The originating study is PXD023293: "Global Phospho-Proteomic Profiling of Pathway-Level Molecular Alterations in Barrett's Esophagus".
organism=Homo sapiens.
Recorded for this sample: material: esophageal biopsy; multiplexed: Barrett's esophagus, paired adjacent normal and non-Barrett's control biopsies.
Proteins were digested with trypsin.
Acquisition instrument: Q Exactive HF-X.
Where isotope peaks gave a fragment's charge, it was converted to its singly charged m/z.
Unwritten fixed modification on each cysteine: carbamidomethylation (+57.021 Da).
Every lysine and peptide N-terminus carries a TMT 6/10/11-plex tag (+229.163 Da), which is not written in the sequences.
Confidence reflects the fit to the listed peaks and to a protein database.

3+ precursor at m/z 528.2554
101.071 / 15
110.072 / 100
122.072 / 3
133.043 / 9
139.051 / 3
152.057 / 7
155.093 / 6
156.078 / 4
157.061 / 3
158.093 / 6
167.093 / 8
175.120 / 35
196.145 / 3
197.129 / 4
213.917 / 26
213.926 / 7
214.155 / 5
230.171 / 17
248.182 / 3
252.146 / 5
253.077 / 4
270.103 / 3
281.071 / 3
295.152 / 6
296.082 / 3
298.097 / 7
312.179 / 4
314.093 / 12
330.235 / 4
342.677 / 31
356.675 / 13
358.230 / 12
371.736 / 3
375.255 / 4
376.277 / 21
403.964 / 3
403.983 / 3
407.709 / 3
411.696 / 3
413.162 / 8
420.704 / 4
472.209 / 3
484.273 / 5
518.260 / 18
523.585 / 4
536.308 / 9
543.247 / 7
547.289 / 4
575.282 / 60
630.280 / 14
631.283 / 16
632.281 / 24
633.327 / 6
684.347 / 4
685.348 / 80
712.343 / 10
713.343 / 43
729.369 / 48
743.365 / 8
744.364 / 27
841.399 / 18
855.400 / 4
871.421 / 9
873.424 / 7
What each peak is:
  175.120 y1 +R
  312.179 y2 +H
  472.209 y3 +C
  543.247 y4 +A
  630.280 y5 +S
  743.365 y6 +I
  871.421 y7 +Q
  358.230 b1 +Q
  518.260 b2 +C
  575.282 b3 +G
  712.343 b4 +H
  356.675 b4^2
  420.704 b5^2 +Q
  158.093 y1-NH3
  295.152 y2-NH3
  411.696 b5-H2O^2
  330.235 a1
  547.289 a3
  684.347 a4
  101.071 imm Q
  110.072 imm H
  133.043 imm C(cam)
  230.171 tag ion
Potential peptides: {"QCGHQISACHR": "near certain"}
Calculated monoisotopic mass: 1581.7456 Da | Explained intensity: 43% | Bond coverage: 10 of 10 | Taxon: Homo sapiens | Order not shown by the fragments: none